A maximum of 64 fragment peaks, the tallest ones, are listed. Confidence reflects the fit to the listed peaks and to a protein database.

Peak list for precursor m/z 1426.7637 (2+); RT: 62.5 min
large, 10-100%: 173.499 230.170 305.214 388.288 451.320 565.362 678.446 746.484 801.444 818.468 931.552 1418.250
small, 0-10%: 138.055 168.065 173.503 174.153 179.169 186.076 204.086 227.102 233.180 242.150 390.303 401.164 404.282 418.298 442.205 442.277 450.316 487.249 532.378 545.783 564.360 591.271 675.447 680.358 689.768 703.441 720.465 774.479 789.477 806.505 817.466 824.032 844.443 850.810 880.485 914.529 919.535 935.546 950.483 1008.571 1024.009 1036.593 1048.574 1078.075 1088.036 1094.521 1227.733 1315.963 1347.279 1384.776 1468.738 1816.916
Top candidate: [+304.2071]-IREDLPNLESSEETEQINK[+304.2071]
Posterior probability: 0.99
Modifications: a TMTpro tag on the N-terminus and a TMTpro tag on K19; Molecular formula: C109[13C]14H204N28[15N]4O44; Calculated monoisotopic mass: 2851.5060 Da; Error: +2.4 ppm; Bond coverage: 12 of 18; Protein's organism: Rattus norvegicus
Explained peaks: 242.150: int QI; 305.214: cleaved tag; 390.303: a(1); 418.298: b(1); 451.320: y(1); 565.362: y(2); 675.447: a(3); 678.446: y(3); 703.441: b(3); 789.477: y(4)-NH3; 801.444: b(4)-NH3; 806.505: y(4); 818.468: b(4); 844.443: b(12)^2; 914.529: b(5)-NH3; 931.552: b(5); 935.546: y(5); 950.483: b(14)-H2O^2; 1024.009: b(15)^2; 1036.593: y(6); 1088.036: b(16)^2; 1384.776: b(9); 1418.250: p-NH3^2; 1468.738: y(10); 1816.916: b(13)

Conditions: Material from Rattus norvegicus was analysed. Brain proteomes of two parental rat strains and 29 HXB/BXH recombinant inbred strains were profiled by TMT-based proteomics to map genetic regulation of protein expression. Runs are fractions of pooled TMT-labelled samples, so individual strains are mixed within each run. Recorded for this sample: material: whole brain. The proteins had been digested by trypsin. Instrument = Orbitrap Fusion; fragmentation = HCD.